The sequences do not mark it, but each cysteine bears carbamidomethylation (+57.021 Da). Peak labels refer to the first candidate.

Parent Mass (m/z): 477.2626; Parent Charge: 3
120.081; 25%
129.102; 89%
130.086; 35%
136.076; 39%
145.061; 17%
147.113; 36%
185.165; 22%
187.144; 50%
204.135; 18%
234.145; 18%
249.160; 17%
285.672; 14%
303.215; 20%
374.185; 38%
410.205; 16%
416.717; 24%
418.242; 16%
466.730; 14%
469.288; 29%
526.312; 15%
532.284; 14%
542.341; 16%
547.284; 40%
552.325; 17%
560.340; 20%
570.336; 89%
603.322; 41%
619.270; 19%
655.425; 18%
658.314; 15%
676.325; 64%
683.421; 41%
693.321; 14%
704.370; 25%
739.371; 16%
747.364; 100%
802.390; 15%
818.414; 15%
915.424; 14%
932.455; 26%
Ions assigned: 147.113 y1, 418.242 y3, 547.284 y4, 676.325 y5, 747.364 y6, 374.185 y6^2, 469.288 b4, 570.336 b5, 285.672 b5^2, 683.421 b6, 129.102 y1-H2O, 130.086 y1-NH3, 658.314 y5-H2O, 552.325 b5-H2O, 542.341 a5, 655.425 a6
Suggested sequence: [Carbamyl]-GVRLTIAEERDK
Probability correct: 0.85
PTMs: carbamylation on the N-terminus
Monoisotopic mass: 1428.7685 Da
Cleavages seen: 7 of 11
Organism: Trichoplusia ni
Residues whose order the peaks leave open: G1-L4, R10-D11

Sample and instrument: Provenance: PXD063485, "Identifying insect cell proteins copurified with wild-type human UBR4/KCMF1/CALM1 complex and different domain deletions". In terms of species, the sample is from Trichoplusia ni. Experimental condition: strain: High Five cells; material: purified recombinant human UBR4/KCMF1/CALM1 complex with copurified insect proteins; extract: HisTrap affinity and size-exclusion purification. Enzyme: trypsin. For these measurements the instrument was Orbitrap Exploris 480 and fragmentation was done by HCD.